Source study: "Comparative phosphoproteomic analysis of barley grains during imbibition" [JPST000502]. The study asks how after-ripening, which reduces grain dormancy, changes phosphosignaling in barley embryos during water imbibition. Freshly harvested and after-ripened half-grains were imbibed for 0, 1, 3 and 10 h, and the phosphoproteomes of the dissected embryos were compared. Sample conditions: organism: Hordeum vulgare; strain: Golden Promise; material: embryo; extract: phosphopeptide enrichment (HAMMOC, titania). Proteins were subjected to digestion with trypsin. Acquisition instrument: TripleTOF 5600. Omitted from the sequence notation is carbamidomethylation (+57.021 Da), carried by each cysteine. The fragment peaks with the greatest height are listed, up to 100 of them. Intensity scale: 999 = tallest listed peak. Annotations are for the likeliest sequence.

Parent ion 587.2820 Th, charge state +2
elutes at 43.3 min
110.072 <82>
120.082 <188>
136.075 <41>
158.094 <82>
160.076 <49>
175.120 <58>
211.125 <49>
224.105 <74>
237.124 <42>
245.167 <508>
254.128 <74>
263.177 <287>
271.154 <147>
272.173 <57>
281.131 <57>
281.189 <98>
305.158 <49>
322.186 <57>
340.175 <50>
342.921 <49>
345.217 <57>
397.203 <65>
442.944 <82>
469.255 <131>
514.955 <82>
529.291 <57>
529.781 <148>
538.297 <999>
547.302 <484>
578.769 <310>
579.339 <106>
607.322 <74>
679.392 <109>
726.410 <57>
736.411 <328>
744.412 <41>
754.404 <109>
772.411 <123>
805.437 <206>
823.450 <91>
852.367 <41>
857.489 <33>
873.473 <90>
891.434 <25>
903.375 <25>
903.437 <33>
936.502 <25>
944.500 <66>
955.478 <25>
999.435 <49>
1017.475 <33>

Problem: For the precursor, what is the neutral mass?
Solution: The neutral mass is 1172.549 Da, from (m/z − 1.00728) × 2.

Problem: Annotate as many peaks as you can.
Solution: 120.08 is F immonium, 158.09 is y(1)-NH3+, 175.12 is y(1)+, 254.13 is b(2)-NH3+, 271.15 is b(2)+, 305.16 is y(2)-NH3+, 322.19 is y(2)+, 340.18 is b(3)-H3PO4+, 469.26 is y(3)+, 538.30 is parent-H3PO4++, 578.77 is parent-NH3++, 607.32 is b(6)-H3PO4+, 679.39 is y(5)+, 736.41 is y(6)+, 754.40 is b(7)-H3PO4+, 805.44 is y(7)-H3PO4+, 852.37 is b(7)+, 999.44 is b(8)+

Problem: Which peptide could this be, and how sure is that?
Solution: {"NRS[Phospho]GPLFFR": 0.99}

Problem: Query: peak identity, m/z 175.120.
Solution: The m/z 175.120 peak is y(1)+, meaning the last residue (R), charge 1+.

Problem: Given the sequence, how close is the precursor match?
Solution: The calculated value is m/z 587.2819, and the resulting error is +0.2 ppm.

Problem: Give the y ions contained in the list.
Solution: y1, y2, y3, y5 and y6.